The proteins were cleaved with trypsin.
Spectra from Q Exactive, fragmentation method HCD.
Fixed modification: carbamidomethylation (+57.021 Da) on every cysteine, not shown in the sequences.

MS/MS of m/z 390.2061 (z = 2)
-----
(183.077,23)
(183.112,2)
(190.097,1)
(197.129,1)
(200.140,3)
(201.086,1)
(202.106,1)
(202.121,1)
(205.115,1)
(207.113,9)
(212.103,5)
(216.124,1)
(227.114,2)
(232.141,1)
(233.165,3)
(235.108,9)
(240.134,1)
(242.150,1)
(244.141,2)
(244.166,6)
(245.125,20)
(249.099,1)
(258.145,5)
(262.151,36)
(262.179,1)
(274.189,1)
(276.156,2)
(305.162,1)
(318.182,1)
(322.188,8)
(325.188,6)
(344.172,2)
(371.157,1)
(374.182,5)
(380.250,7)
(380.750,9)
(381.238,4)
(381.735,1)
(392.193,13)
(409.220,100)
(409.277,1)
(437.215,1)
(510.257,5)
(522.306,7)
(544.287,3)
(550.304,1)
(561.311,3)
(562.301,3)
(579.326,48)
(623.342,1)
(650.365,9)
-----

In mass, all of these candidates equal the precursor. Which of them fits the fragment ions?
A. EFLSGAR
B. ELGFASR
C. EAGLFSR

Candidate C. The b and y ion matches total 1 for A, 2 for B and 6 for C.

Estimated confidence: secure, 99%
Identified fragments:
mz,ion
183.08,b2-H2O
201.09,b2
207.11,int. FS-CO
235.11,int. FS
242.15,int. AGL
244.14,y2-H2O
245.13,y2-NH3
262.15,y2
318.18,int. GLF
392.19,y3-NH3
409.22,y3
522.31,y4
561.31,y5-H2O
562.30,y5-NH3
579.33,y5
650.37,y6